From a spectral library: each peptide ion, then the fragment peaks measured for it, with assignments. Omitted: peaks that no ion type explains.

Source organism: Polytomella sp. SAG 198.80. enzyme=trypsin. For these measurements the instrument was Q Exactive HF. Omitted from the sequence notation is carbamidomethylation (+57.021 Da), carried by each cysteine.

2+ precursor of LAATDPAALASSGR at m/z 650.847
-----
[829.451, 100] (y9),
[1045.515, 17] (y11),
[944.476, 15] (y10),
[1116.557, 12] (y12),
[732.399, 8] (y8),
[590.325, 6] (y6),
[661.365, 5] (y7),
[185.129, 4] (b2),
[477.242, 4] (y5)
-----
Est. probability: 0.99